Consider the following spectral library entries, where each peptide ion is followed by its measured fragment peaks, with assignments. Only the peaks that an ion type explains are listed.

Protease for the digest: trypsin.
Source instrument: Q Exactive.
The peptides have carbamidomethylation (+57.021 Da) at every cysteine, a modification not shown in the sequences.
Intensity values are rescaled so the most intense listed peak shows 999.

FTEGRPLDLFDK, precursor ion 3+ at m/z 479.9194
102.056	43	imm. E
120.081	999	imm. F
129.103	198	y1-H2O
130.087	162	y1-NH3
147.113	195	y1
221.129	72	a2
244.130	27	y2-H2O
249.124	24	b2
262.140	108	y2
326.173	29	internal PLD
409.209	39	y3
444.222	16	internal TEGR
522.293	38	y4
595.320	15	y10^2+
645.843	23	y11^2+
1029.533	16	b9
1060.578	50	y9
Confidence in the match: 99%

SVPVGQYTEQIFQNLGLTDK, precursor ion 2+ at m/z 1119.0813
101.071	58	imm. Q
120.081	185	imm. F
129.102	117	y1-H2O
130.087	37	y1-NH3
136.076	179	imm. Y
147.113	188	y1
159.113	184	a2
169.134	999	internal VP-CO
171.112	39	internal LG
186.088	268	internal GQ
187.108	78	b2
197.129	629	internal VP
228.134	45	internal NL
254.151	252	internal PVG
258.110	37	internal EQ
262.140	205	y2
276.134	77	internal FQ
284.160	132	b3
349.150	55	internal GQY
359.159	60	internal TEQ
363.188	401	y3
382.210	550	internal PVGQ
390.175	49	internal FQN
476.273	70	y4
503.258	36	internal IFQN
517.277	74	internal QIFQ
522.222	55	internal QYTE
533.295	691	y5
545.272	142	internal PVGQY
646.377	252	y6
760.421	217	y7
871.447	111	y8-NH3
888.472	95	y8
899.452	41	y15^2+
1017.516	61	y18-NH3^2+
1035.550	446	y9
1148.625	210	y10
1259.656	58	y11-NH3
1276.685	77	y11
1405.737	107	y12
1506.782	100	y13
Confidence in the match: 99%

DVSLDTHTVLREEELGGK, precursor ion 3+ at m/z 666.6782
102.055	23	imm. E
110.072	151	imm. H
129.102	156	y1-H2O
130.086	51	y1-NH3
143.118	33	internal LG-CO
147.113	88	y1
171.113	36	internal LG
173.128	204	internal SL-CO
186.123	21	y2-H2O
187.108	999	a2
201.123	65	internal SL
204.134	72	y2
215.103	182	b2
217.082	22	internal DT
239.114	49	internal TH
261.156	153	y3
284.124	92	b3-H2O
302.134	62	b3
316.149	23	internal SLD
340.161	17	internal THT
374.240	81	y4
883.458	27	y16-H2O^2+
1230.668	94	y11
1367.722	125	y12
1468.776	271	y13
1583.794	271	y14
1766.882	62	y16-NH3
1783.916	325	y16
Confidence in the match: 99%

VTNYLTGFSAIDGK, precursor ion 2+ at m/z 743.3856
120.081	766	imm. F
130.087	144	y1-NH3
136.076	713	imm. Y
147.113	304	y1
157.133	252	internal AI-CO
159.077	230	internal TG
173.129	533	a2
183.114	460	b2-H2O
185.129	284	internal AI
187.144	214	internal LT-CO
198.089	112	internal TN-H2O
201.124	517	b2
204.135	795	y2
215.140	160	internal LT
216.099	735	internal TN
250.119	823	internal NY-CO
254.150	311	internal LTG-H2O
272.160	253	internal LTG
278.115	311	internal NY
297.157	553	b3-H2O
301.153	132	y3-H2O
306.145	108	internal TGF
315.167	561	b3
319.163	999	y3
379.161	313	internal TNY
391.197	184	internal NYL
432.246	418	y4
503.283	255	y5
590.318	436	y6
794.403	646	y8
877.445	93	y9-H2O
895.454	832	y9
1008.541	553	y10
Confidence in the match: 99%